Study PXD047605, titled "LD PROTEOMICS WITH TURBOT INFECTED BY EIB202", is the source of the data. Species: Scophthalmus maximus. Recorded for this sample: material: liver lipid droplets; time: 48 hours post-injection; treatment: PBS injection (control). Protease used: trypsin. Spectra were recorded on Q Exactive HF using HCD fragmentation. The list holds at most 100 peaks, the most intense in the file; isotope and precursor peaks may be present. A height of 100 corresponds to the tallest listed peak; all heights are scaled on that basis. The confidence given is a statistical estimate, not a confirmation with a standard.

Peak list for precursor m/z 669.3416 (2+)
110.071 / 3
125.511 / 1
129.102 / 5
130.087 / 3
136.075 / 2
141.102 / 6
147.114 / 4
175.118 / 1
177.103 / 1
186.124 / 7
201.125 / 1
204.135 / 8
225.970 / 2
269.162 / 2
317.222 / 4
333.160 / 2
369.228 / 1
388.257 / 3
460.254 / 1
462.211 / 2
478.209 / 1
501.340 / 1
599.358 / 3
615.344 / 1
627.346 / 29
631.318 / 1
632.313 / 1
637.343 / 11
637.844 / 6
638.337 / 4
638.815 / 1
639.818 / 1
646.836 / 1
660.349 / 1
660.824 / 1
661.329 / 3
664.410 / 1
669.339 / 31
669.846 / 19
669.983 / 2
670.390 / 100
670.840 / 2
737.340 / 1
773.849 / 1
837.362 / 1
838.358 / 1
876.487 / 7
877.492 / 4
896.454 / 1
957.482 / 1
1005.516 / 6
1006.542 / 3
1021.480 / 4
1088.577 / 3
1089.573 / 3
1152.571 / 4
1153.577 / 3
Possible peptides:
  (+57.02)-KM(+15.99)EPDYLALGK, probability 0.75
  K(+57.02)M(+15.99)EPDYLALGK, probability 0.15
These differ only in where the modification sits.
Explained peaks for the first candidate: 129.102 y1-18, 130.087 y1-17, 136.075 immonium Y, 147.114 y1, 186.124 b1, 204.135 y2, 269.162 b2-64, 317.222 y3, 333.160 b2, 388.257 y4, 462.211 b3, 501.340 y5, 637.343 precursor-64^2, 637.844 precursor-64^2 isotope, 660.349 precursor-18^2, 660.824 precursor-17^2, 664.410 y6, 837.362 b6, 838.358 b6 isotope, 876.487 y8, 877.492 y8 isotope, 1005.516 y9, 1021.480 b8, 1152.571 y10, 1153.577 y10 isotope